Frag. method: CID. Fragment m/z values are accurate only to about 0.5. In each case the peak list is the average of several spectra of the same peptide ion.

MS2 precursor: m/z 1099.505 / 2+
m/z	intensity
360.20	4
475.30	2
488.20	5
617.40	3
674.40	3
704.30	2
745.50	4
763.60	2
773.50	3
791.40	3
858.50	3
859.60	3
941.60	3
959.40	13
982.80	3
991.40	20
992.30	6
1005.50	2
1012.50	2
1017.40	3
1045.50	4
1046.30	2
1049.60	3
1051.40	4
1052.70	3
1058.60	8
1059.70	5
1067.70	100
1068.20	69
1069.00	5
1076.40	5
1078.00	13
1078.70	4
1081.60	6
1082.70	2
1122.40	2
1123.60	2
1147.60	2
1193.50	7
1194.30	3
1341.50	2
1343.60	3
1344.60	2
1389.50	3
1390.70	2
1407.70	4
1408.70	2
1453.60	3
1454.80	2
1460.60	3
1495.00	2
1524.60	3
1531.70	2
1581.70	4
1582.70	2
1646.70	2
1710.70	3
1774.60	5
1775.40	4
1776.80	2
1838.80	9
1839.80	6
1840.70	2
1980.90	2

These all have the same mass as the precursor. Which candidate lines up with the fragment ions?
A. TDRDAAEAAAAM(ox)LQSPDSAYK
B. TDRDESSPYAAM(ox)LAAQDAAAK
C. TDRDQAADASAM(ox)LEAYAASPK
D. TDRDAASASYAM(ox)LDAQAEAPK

The answer is B.

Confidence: 99%
Marked peaks: 360.20 y4, 475.30 y5, 674.40 y7, 745.50 y8, 858.50 y9, 1005.50 y10, 1076.40 y11, 1147.60 y12, 1407.70 y14, 1581.70 y16, 1710.70 y17, 488.20 b4, 704.30 b6, 1051.40 b9, 1122.40 b10, 1193.50 b11, 1453.60 b13, 1524.60 b14, 1838.80 b17, 1980.90 b19, 1058.60 y11-H2O, 991.40 y19²⁺ or b19²⁺, 1059.70 y11-H2O isotope, 1194.30 b11 isotope, 1408.70 y14 isotope, 1582.70 y16 isotope, 1839.80 b17 isotope